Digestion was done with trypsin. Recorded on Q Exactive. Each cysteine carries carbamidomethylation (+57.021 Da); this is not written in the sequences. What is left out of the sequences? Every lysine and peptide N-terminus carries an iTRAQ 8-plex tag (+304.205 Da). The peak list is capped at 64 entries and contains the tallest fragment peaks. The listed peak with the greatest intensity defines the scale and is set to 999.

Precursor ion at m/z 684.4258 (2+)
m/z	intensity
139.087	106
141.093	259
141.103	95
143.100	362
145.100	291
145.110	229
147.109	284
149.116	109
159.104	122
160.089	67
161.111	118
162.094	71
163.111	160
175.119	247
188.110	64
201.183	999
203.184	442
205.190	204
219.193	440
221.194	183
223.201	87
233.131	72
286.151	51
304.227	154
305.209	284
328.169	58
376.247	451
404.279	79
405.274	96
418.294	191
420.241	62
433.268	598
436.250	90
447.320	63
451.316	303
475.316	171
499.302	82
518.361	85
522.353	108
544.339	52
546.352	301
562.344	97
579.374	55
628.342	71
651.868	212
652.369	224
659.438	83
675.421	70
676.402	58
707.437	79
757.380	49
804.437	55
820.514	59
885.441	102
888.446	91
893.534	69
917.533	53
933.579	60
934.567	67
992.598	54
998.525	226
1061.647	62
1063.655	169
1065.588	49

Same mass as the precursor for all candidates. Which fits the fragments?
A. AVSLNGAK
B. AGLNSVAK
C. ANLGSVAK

AVSLNGAK, option A. Matched b and y fragment ions: 9 for A, 7 for B and 5 for C.

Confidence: 0.99
Assigned peaks: y1 = 451.316 | y2 = 522.353 | y3 = 579.374 | y6 = 893.534 | y7 = 992.598 | b1 = 376.247 | b2 = 475.316 | b3 = 562.344 | b7 = 917.533 | b3-H2O = 544.339 | a2 = 447.320 | whole tag = 305.209